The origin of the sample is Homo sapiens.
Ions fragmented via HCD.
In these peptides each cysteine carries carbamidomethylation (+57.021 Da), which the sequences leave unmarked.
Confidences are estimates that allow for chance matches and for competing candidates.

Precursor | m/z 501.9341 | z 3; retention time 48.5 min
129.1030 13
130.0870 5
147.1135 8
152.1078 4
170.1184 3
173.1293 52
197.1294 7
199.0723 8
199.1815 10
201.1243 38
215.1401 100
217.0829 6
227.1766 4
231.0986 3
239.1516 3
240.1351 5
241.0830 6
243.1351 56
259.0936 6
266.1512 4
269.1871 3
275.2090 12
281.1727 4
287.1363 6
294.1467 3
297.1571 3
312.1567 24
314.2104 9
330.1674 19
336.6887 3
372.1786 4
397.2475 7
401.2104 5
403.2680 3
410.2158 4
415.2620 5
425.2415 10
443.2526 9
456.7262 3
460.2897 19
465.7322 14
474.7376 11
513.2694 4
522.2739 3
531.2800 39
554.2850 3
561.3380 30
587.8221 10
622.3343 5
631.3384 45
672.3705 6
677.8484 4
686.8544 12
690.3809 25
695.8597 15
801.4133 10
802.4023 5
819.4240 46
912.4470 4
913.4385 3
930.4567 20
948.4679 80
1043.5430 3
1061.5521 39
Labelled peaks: {"147.1135": "y1", "275.2090": "y2", "403.2680": "y3", "460.2897": "y4", "561.3380": "y5", "281.1727": "y5^2+", "690.3809": "y6", "819.4240": "y7", "410.2158": "y7^2+", "948.4679": "y8", "474.7376": "y8^2+", "1061.5521": "y9", "531.2800": "y9^2+", "587.8221": "y10^2+", "631.3384": "y11^2+", "695.8597": "y12^2+", "243.1351": "b2", "330.1674": "b3", "443.2526": "b4", "129.1030": "y1-H2O", "130.0870": "y1-NH3", "672.3705": "y6-H2O", "336.6887": "y6-H2O^2+", "801.4133": "y7-H2O", "802.4023": "y7-NH3", "401.2104": "y7-H2O^2+", "930.4567": "y8-H2O", "465.7322": "y8-H2O^2+", "1043.5430": "y9-H2O", "522.2739": "y9-H2O^2+", "622.3343": "y11-H2O^2+", "686.8544": "y12-H2O^2+", "312.1567": "b3-H2O", "425.2415": "b4-H2O", "215.1401": "a2", "173.1293": "internal SL-CO", "199.0723": "internal ES-H2O", "199.1815": "internal LI-CO", "201.1243": "internal SL", "217.0829": "internal ES", "227.1766": "internal LI", "231.0986": "internal ET", "241.0830": "internal EE-H2O", "259.0936": "internal EE", "287.1363": "internal TGQ", "314.2104": "internal SLI", "372.1786": "internal IEE"}
Call: LESLIEEETGQKK, fairly confident, 90%
Mods: none
Calculated mass: 1502.7828 Da
Mass error: -1.5 ppm
Cleavages seen: 12 of 12
Protein's organism: Homo sapiens
Precursor neutral mass: 1502.780 Da
Stretches of unproven order: none